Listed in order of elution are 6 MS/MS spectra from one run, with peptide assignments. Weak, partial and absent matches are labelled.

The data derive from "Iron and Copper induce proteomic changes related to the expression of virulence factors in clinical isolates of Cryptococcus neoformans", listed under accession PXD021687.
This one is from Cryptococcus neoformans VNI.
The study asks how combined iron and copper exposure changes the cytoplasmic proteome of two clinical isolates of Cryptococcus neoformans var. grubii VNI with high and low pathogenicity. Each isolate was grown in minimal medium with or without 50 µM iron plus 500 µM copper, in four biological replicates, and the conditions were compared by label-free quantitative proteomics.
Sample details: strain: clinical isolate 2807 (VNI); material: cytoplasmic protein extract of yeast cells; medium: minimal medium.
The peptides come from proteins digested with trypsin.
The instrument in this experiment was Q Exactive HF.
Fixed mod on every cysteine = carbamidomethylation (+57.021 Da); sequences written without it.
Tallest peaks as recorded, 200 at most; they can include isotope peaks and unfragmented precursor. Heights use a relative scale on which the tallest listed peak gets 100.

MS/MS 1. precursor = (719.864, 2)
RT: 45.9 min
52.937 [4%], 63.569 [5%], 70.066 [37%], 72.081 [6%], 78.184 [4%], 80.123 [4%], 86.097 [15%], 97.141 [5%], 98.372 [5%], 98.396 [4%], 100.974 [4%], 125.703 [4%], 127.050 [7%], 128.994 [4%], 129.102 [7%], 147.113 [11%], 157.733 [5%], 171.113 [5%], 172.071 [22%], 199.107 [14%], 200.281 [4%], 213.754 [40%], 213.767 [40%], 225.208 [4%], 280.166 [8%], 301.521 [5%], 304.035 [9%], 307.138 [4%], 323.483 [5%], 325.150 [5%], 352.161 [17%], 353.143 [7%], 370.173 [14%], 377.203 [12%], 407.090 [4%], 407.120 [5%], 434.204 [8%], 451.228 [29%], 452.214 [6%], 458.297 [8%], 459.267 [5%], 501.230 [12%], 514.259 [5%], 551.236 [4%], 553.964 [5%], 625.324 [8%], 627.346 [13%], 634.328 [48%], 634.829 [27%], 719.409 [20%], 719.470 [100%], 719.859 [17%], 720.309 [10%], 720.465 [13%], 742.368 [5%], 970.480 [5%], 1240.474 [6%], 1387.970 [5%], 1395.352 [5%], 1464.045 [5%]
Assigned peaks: {"70.066": "immonium P", "72.081": "immonium V", "86.097": "immonium L/I", "129.102": "y1-H2O", "147.113": "y1", "171.113": "int PT-CO", "172.071": "b2", "199.107": "int PT", "352.161": "b4-H2O", "353.143": "b4-NH3", "370.173": "b4", "377.203": "y3", "451.228": "b5-H2O", "452.214": "b5-NH3", "514.259": "y4", "625.324": "y11-H2O++", "627.346": "y5", "634.328": "y11++", "634.829": "y11++ iso1", "719.859": "p++", "742.368": "y6", "970.480": "y8"}
Hits:
- GNPTVEVDLHTEK | very strong, 99%
Elemental formula: C61H99N17O23 | Calculated monoisotopic mass: 1437.7100 Da

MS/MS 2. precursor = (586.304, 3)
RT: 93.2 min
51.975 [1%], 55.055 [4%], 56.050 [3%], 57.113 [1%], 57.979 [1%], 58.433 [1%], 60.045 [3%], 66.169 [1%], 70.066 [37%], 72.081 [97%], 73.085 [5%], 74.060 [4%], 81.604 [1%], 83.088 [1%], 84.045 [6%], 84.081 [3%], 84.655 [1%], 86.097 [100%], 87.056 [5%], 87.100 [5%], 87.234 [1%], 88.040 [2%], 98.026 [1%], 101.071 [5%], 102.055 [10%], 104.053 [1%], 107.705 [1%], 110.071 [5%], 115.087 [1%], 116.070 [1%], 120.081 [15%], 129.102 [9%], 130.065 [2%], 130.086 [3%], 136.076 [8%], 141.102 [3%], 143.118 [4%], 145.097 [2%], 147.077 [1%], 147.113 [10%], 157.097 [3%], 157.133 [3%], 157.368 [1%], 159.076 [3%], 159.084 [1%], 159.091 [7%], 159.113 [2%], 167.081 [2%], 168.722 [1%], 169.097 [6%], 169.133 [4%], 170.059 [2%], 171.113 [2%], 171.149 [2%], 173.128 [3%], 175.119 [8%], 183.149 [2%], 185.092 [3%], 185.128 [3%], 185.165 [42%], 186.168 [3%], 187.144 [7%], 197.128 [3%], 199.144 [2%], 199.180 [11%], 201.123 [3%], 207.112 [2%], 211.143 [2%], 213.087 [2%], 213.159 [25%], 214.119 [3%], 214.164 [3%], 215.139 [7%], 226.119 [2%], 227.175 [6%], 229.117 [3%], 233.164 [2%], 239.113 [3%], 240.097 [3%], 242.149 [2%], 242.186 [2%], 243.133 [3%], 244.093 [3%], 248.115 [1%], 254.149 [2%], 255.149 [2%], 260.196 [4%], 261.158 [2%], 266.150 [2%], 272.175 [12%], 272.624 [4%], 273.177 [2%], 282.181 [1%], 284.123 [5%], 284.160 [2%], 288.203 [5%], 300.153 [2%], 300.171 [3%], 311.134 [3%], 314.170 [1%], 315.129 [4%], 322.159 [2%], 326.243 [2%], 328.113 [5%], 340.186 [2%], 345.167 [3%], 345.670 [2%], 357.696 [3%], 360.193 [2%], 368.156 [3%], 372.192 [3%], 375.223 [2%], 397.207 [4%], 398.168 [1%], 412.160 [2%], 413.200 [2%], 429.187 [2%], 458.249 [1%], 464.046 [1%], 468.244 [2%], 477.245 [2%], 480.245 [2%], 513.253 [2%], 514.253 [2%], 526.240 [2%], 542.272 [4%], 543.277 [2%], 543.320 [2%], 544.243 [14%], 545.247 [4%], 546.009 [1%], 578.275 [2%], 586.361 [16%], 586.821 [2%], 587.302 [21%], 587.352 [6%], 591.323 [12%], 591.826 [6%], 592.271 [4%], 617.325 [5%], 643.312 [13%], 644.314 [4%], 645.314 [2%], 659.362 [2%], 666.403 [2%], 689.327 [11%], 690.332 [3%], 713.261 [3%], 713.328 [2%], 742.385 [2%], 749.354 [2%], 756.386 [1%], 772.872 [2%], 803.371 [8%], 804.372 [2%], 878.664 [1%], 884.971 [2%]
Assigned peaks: {"70.066": "immonium P", "72.081": "immonium V", "73.085": "immonium V iso1", "74.060": "y1++", "84.081": "immonium K-NH3", "86.097": "immonium L/I", "87.056": "immonium N", "87.100": "immonium L/I iso1", "88.040": "immonium D", "104.053": "immonium M", "129.102": "y1-H2O", "130.086": "y1-NH3", "141.102": "int PA-CO", "143.118": "int GL-CO", "147.113": "y1", "159.113": "y3++", "169.097": "int PA", "171.113": "int GL", "171.149": "int VV-CO", "183.149": "int LP-CO", "185.092": "int PD-CO", "185.165": "a2", "186.168": "a2 iso1", "199.144": "int VV", "201.123": "int DL-CO", "211.143": "int LP", "213.087": "int PD", "213.159": "b2", "214.119": "int VN", "214.164": "b2 iso1", "229.117": "int DL", "242.186": "y2-H2O", "260.196": "y2", "282.181": "int LPA", "284.123": "int PAD", "300.153": "int ADL", "345.167": "y6++", "345.670": "y6++ iso1", "360.193": "int LM(ox)V", "397.207": "int LPAD", "477.245": "y4", "544.243": "int PADLM(ox)", "545.247": "int PADLM(ox) iso1", "592.271": "y5", "643.312": "int PADLM(ox)V", "644.314": "int PADLM(ox)V iso1", "645.314": "int PADLM(ox)V iso2", "689.327": "y6", "690.332": "y6 iso1", "772.872": "y14++", "803.371": "y7", "804.372": "y7 iso1"}
Hits:
- VLPADLM(ox)VVNPDCGLK | very strong, 98%
Elemental formula: C76H129N19O24S2 | Calculated monoisotopic mass: 1755.8899 Da

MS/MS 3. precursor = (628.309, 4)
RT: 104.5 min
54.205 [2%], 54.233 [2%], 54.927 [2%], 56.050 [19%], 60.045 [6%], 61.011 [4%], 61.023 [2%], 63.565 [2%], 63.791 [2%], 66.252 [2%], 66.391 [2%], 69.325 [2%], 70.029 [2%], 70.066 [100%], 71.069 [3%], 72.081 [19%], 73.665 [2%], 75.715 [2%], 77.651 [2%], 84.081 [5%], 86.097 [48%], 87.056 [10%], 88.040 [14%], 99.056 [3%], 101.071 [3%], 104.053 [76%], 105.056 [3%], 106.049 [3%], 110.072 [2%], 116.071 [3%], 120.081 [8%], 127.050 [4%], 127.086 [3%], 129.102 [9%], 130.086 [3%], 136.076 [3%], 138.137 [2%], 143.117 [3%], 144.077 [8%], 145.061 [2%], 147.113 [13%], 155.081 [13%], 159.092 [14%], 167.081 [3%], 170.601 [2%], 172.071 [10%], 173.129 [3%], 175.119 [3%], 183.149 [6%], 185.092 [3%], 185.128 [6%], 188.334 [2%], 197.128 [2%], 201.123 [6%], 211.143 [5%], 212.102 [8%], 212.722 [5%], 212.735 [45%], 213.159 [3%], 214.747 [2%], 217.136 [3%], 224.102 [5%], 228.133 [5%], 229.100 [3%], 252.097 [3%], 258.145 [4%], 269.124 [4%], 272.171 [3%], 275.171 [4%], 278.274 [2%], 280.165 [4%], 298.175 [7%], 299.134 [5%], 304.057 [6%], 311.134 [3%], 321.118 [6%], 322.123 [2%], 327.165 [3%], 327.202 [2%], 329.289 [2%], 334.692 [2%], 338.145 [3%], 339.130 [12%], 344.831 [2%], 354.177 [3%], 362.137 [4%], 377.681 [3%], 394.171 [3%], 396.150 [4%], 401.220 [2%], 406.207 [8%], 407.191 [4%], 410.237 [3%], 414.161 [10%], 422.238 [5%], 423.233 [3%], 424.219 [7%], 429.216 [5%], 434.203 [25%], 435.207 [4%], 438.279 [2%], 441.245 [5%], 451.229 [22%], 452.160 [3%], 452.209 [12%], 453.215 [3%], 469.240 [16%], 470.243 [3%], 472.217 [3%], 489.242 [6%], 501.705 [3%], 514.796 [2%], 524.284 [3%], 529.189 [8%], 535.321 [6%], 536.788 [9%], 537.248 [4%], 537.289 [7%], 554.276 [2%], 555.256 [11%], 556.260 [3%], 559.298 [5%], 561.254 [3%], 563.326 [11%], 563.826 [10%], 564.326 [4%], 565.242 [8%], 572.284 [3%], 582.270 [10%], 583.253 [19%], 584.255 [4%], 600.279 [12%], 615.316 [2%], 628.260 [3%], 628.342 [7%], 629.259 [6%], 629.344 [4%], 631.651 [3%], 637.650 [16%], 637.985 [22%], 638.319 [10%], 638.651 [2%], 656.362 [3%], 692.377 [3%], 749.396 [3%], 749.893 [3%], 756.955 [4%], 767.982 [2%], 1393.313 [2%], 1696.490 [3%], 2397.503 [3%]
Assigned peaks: {"60.045": "immonium S", "70.066": "immonium P", "71.069": "immonium P iso1", "84.081": "immonium K-NH3", "86.097": "immonium L/I", "87.056": "a1", "88.040": "immonium D", "101.071": "immonium Q", "104.053": "immonium M", "105.056": "immonium M iso1", "110.072": "immonium H", "120.081": "immonium F", "127.050": "int GS-H2O", "127.086": "int GP-CO", "129.102": "y1-H2O", "130.086": "y1-NH3", "144.077": "a2", "145.061": "int GS", "147.113": "y1", "155.081": "int GP", "159.092": "immonium W", "167.081": "int PS-H2O", "172.071": "b2", "173.129": "int SL-CO", "185.092": "int PS", "201.123": "int SL", "212.102": "int PGG", "229.100": "int MP", "252.097": "b3-NH3", "258.145": "y2-NH3", "269.124": "b3", "275.171": "y2", "280.165": "int PSL-H2O", "298.175": "int PSL", "299.134": "int PGGS", "338.145": "b4-H2O", "339.130": "b4-NH3", "414.161": "int PGGSD", "422.238": "y3", "429.216": "int PSLM", "441.245": "a5", "451.229": "b5-H2O", "452.209": "b5-NH3", "453.215": "b5-NH3 iso1", "469.240": "b5", "470.243": "b5 iso1", "514.796": "y8++", "529.189": "int PGGSDD", "535.321": "y4", "563.326": "y9++", "563.826": "y9++ iso1", "564.326": "y9++ iso2", "572.284": "a6", "582.270": "b6-H2O", "583.253": "b6-NH3", "584.255": "b6-NH3 iso1", "600.279": "b6", "637.650": "y17+++", "637.985": "y17+++ iso1", "638.319": "y17+++ iso2", "638.651": "y17+++ iso3", "656.362": "y10++", "749.396": "y12++", "749.893": "y12++ iso1"}
Hits:
- NGPSLMPGGSDDAWPHIKDIFQK | very strong, 99%
Elemental formula: C112H168N30O34S | Calculated monoisotopic mass: 2509.2060 Da

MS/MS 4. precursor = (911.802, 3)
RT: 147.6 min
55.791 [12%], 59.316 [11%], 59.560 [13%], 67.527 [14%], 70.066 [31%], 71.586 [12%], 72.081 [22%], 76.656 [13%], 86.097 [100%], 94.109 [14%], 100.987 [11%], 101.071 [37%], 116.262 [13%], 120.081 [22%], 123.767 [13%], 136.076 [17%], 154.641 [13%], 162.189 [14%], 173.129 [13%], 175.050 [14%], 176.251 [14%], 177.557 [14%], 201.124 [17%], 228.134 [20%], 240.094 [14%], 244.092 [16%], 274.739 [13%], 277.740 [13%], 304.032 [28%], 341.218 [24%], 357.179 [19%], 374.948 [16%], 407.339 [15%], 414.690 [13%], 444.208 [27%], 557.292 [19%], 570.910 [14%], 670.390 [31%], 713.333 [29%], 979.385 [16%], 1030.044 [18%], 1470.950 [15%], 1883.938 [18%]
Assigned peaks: {"72.081": "immonium V", "86.097": "immonium L/I", "101.071": "immonium Q", "173.129": "a2", "201.124": "b2", "357.179": "int LQD", "444.208": "b4", "557.292": "b5", "670.390": "b6"}
Hits:
- SLQDIIAILGM(ox)DELSEEDKLTVER | weak, 60%

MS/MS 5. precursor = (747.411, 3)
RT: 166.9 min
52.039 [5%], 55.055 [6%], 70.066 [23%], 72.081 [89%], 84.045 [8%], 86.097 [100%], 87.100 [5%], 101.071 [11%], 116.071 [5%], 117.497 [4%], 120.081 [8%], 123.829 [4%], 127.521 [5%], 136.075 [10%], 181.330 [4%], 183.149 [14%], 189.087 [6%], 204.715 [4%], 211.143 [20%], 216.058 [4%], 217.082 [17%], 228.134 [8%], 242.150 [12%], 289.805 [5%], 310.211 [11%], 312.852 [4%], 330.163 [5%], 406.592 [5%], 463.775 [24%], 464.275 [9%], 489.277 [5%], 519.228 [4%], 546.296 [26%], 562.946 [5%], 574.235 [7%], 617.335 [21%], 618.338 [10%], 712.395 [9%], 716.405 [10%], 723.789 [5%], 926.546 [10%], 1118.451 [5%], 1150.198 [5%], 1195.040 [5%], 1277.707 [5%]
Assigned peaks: {"70.066": "immonium P", "72.081": "immonium V", "84.045": "immonium E-H2O", "86.097": "immonium L/I", "87.100": "immonium L/I iso1", "101.071": "immonium Q", "183.149": "int PL-CO", "189.087": "a2", "211.143": "int PL", "217.082": "b2", "228.134": "int QV", "242.150": "int LQ", "310.211": "int VPL", "330.163": "b3", "463.775": "y9++", "464.275": "y9++ iso1", "489.277": "y4", "546.296": "y5", "574.235": "b5", "617.335": "y6", "618.338": "y6 iso1", "716.405": "y7", "926.546": "y9"}
Hits:
- SELDELSSLLQVPLVAGTVNR | strong, 90%
Elemental formula: C97H166N26O34 | Calculated monoisotopic mass: 2239.2060 Da

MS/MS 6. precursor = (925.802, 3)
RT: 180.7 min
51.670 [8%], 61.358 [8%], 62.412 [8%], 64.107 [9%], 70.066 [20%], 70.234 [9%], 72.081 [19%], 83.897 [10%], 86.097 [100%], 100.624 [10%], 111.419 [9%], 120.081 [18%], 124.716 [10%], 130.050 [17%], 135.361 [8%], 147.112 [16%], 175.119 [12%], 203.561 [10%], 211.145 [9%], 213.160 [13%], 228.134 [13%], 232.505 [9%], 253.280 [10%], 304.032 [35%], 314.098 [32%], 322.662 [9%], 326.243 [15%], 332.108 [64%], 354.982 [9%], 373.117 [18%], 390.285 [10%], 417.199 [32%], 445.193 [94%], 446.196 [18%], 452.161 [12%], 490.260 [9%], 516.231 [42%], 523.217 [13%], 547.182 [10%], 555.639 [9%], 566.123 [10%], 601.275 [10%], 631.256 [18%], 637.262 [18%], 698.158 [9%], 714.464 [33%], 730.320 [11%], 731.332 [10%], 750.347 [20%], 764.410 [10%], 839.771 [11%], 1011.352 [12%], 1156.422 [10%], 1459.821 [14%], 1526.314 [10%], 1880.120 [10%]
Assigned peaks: {"72.081": "immonium V", "86.097": "immonium L/I", "130.050": "b1", "147.112": "y1", "228.134": "int NL", "314.098": "b3-H2O", "332.108": "b3", "417.199": "a4", "445.193": "b4", "446.196": "b4 iso1", "516.231": "b5", "523.217": "y4", "631.256": "b6", "637.262": "y5", "730.320": "b7", "750.347": "y6"}
Hits:
- (ac)-SSDLADVGLIGLAVM(ox)GQNLILNM(ox)NDK | strong, 90%
Elemental formula: C117H199N31O42S2 | Calculated monoisotopic mass: 2774.3830 Da